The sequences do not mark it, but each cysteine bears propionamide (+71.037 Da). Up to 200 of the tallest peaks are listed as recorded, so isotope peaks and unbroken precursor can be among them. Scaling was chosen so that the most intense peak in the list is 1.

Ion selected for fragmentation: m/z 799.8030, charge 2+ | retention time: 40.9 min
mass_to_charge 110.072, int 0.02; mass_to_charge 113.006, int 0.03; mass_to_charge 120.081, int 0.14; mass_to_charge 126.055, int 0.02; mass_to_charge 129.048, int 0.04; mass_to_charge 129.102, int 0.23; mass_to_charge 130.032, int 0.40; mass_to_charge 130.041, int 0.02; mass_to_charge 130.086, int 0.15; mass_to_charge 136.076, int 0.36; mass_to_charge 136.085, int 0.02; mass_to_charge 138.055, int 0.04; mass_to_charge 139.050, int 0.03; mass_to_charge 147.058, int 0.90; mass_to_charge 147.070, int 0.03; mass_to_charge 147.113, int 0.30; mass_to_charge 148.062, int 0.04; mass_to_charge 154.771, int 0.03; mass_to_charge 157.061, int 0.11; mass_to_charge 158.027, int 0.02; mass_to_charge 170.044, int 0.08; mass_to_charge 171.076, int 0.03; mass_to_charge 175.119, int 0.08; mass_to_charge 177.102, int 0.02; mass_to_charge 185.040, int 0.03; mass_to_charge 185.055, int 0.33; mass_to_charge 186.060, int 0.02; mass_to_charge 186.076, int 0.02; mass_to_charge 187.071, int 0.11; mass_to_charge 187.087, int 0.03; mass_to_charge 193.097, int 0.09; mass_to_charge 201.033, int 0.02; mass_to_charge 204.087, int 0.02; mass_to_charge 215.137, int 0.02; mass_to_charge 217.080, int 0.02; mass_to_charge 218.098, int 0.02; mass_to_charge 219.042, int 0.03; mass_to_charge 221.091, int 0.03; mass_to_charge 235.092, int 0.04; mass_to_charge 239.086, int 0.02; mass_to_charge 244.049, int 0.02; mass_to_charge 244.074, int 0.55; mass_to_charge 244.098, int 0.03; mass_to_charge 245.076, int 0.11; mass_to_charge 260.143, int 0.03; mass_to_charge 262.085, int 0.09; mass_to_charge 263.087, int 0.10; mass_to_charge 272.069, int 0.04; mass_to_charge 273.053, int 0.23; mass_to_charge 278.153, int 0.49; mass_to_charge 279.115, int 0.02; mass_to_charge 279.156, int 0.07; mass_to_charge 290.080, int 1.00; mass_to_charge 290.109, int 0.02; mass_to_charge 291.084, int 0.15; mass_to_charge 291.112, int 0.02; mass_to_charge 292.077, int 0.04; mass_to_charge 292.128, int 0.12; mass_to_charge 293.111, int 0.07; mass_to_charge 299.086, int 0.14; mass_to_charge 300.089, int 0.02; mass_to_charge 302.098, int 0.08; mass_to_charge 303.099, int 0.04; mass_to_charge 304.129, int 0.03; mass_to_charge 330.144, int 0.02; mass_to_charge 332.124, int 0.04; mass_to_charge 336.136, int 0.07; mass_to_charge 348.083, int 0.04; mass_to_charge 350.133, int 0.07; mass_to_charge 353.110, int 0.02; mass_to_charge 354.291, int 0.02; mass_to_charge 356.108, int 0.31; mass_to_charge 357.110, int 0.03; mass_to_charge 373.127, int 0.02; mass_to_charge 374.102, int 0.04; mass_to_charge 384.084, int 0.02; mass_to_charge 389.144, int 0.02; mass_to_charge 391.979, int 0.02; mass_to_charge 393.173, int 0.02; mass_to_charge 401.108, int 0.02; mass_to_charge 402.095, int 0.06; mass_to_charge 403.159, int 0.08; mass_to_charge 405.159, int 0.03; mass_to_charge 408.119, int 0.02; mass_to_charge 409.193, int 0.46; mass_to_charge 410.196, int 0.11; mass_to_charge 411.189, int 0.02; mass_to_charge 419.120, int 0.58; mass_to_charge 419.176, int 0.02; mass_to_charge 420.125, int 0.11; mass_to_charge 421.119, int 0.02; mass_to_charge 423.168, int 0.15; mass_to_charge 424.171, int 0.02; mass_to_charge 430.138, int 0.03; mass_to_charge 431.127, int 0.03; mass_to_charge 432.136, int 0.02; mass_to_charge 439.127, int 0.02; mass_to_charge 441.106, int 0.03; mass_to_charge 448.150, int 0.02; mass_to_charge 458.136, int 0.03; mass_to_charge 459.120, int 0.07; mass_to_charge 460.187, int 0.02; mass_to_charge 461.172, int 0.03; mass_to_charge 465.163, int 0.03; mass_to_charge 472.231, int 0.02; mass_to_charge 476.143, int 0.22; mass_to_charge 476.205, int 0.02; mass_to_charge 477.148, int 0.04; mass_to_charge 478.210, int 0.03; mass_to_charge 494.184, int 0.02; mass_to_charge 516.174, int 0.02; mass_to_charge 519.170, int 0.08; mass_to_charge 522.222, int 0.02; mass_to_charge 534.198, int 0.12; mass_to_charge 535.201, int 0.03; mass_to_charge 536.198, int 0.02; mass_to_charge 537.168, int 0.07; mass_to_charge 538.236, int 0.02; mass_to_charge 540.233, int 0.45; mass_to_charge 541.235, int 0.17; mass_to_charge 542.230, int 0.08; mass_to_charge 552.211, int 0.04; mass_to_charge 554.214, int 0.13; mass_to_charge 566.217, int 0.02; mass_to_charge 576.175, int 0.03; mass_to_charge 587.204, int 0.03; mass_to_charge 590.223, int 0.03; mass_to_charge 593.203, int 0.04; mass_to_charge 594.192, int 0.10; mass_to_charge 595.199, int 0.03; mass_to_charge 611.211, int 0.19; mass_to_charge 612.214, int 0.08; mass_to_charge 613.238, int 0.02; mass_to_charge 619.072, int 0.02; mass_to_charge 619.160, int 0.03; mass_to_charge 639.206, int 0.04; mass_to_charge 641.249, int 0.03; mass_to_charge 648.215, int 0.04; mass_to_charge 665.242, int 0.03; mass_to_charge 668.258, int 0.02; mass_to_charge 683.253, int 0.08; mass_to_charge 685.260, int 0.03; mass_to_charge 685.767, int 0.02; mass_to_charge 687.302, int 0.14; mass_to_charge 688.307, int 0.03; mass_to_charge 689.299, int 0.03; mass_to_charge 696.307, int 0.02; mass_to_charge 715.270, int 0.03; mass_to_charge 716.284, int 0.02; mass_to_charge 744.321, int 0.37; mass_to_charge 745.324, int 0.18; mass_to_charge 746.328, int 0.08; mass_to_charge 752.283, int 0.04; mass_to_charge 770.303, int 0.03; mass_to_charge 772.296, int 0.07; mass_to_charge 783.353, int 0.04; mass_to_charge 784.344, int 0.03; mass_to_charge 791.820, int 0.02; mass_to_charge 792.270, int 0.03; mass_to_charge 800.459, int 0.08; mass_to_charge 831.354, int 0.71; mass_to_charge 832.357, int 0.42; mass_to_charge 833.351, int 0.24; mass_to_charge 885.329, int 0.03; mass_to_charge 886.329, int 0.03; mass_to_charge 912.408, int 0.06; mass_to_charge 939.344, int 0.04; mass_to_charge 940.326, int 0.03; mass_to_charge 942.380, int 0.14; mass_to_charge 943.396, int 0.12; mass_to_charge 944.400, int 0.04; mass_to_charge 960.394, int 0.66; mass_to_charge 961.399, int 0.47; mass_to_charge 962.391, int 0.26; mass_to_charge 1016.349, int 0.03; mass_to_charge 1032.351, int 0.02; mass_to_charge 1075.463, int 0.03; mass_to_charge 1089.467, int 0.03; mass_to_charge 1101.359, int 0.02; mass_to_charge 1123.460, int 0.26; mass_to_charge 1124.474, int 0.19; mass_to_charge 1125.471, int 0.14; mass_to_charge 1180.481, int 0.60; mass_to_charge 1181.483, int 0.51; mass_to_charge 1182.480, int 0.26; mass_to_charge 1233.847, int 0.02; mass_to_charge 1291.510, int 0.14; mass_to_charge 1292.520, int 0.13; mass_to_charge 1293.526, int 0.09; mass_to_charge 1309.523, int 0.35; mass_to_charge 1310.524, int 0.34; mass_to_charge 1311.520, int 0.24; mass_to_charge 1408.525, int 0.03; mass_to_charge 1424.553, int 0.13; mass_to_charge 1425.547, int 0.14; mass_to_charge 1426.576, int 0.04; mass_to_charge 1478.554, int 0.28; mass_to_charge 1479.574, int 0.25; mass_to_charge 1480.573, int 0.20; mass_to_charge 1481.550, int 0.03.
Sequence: CDEGYESGFMMMK
Chance of being right: 99%
Modifications: only the fixed ones; Intensity explained: 65%; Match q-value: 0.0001; Protein: Fibrillin-1 (FBN1, P35555); Location: 1097-1109; Organism: Homo sapiens; Observed mass: 1597.591 Da; Order taken from the database: none
Annotated peaks: y1 = 147.113; y2 = 278.153; y3 = 409.193; y4 = 540.233; y5 = 687.302; y6 = 744.321; y7 = 831.354; y8 = 960.394; y9 = 1123.460; y10 = 1180.481; y11 = 1309.523; y12 = 1424.553; b2 = 290.080; b3 = 419.120; b4 = 476.143; b5 = 639.206; y1-H2O = 129.102; y1-NH3 = 130.086; y2-H2O = 260.143; y4-H2O = 522.222; y8-H2O = 942.380; y11-H2O = 1291.510; b2-H2O = 272.069; b3-H2O = 401.108; b4-H2O = 458.136; a1 = 147.058; a2 = 262.085; a4 = 448.150; a5 = 611.211; internal EG = 187.071; internal GY-CO = 193.097; internal ES = 217.080; internal GY = 221.091; internal MM-CO = 235.092; internal DE = 245.076; internal MM = 263.087; internal FM = 279.115; internal SGF = 292.128; internal YE = 293.111; internal DEG = 302.098; internal EGY-H2O = 332.124; internal GFM = 336.136; internal EGY = 350.133; internal SGFM = 423.168; internal DEGY = 465.163; imm(F) = 120.081; imm(Y) = 136.076; a1 iso1 = 148.062; y2 iso1 = 279.156; b2 iso1 = 291.084; y3 iso1 = 410.196; b3 iso1 = 420.125; internal SGFM iso1 = 424.171; b4 iso1 = 477.148; y4 iso1 = 541.235; a5 iso1 = 612.214; y5 iso1 = 688.307; y6 iso1 = 745.324; y6 iso2 = 746.328; y7 iso1 = 832.357; y8 iso1 = 961.399; y10 iso1 = 1181.483; y10 iso2 = 1182.480; y11-H2O iso1 = 1292.520; y11-H2O iso2 = 1293.526; y11 iso1 = 1310.524; y11 iso2 = 1311.520; y12 iso1 = 1425.547

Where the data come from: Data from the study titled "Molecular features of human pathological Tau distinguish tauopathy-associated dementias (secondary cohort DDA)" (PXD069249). Sample source (organism): Homo sapiens. Recorded for this sample: material: brain tissue, Brodmann area 39; extract: sarkosyl-insoluble fraction; clinical group: progressive supranuclear palsy. Protein cleavage by trypsin. Fragmentation was carried out by HCD, with Q Exactive HF as the instrument.